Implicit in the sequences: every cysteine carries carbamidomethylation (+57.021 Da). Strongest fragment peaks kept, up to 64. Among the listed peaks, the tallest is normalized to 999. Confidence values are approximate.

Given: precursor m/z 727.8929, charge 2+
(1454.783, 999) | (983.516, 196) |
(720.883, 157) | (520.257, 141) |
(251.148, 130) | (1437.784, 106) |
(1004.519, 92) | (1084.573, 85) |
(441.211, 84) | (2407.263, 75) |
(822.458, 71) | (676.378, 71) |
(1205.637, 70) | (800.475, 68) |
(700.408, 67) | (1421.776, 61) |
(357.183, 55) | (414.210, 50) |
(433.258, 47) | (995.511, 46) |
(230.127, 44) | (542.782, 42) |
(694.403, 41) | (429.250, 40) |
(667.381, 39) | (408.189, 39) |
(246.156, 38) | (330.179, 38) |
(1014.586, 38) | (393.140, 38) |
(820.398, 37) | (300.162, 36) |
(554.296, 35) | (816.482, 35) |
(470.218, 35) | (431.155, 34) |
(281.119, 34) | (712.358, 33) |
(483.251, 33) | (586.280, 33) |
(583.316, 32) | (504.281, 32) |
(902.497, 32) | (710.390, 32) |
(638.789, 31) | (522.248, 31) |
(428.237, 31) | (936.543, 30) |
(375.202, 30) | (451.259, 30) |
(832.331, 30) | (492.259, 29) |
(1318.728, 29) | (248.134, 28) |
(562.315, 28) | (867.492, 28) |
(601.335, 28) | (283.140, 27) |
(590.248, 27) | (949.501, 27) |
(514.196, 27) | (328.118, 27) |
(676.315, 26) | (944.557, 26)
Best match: HLSLGSVQLCGVGK
Conf.: strong
Calculated mass: 1453.7711 Da | Mass error: +0.1 ppm | Bond coverage: 4 of 13 | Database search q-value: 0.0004 | Species: Homo sapiens | Precursor neutral mass: 1453.771 Da | Stretches of unproven order: H1-L2, S3-L4, G5-Q8, C10-K14
What each peak is:
b2: 251.148
b4-H2O: 433.258
b4: 451.259
y5: 520.257
b7-H2O: 676.378
b8: 822.458
y10: 1004.519
p: 1454.783

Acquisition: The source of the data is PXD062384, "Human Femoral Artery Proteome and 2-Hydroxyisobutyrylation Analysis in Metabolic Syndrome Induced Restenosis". The material is from Homo sapiens. Digestion protease: trypsin. What were the spectra measured on? timsTOF Pro. Multiply charged fragments may be listed at their singly charged m/z, since the data were charge-deconvoluted.